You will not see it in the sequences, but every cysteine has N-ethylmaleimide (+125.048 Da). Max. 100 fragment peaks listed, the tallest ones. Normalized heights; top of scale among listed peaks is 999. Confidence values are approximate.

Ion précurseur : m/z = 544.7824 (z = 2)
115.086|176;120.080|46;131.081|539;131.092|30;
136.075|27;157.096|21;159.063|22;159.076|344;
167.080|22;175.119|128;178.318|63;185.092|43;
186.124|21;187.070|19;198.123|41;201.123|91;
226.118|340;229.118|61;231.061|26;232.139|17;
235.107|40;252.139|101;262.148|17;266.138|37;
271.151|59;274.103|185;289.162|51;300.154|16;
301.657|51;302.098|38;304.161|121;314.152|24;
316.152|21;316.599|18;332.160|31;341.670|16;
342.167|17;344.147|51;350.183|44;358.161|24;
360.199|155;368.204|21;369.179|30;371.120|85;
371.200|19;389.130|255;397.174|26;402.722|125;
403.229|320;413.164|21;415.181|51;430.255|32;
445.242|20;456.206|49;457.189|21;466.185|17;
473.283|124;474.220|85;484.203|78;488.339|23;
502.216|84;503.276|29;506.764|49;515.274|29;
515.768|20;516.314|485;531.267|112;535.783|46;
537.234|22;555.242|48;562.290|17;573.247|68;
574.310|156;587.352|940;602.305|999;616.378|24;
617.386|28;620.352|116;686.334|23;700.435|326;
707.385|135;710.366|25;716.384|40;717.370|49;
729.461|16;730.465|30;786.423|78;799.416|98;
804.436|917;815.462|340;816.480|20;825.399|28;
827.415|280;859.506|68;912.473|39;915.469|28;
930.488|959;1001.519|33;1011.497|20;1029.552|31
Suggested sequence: SADDLALVER - 99%
Modifications: none
Error: -0.6 ppm
Explained intensity: 51%
Bonds covered: 9 of 9
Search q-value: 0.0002
Measured neutral mass: 1087.550 Da
Matched peaks: a2 = 131.08, b2 = 159.08, y1 = 175.12, int. AD = 187.07, int. DL-CO = 201.12, int. DL = 229.12, int. DD = 231.06, b3 = 274.10, int. DLA = 300.15, int. ADD = 302.10, y2 = 304.16, int. DDL = 344.15, b4-H2O = 371.12, b4 = 389.13, y3 = 403.23, int. ADDL = 415.18, a5 = 474.22, b5-H2O = 484.20, b5 = 502.22, y4 = 516.31, prec-H2O²⁺ = 535.78, b6-H2O = 555.24, b6 = 573.25, y5 = 587.35, b7 = 686.33, y6 = 700.44, y7 = 815.46, y8-H2O = 912.47, y8 = 930.49, y9 = 1001.52

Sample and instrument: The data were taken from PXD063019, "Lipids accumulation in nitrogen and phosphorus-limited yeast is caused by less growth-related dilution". The study covers Yarrowia lipolytica and Rhodotorula toruloides. Conditions of this sample: strain: IFO0880; material: cells; method: label-free data-dependent acquisition, Orbitrap Fusion Lumos. The protein sample was treated with trypsin for digestion. MS2 fragmentation method: HCD.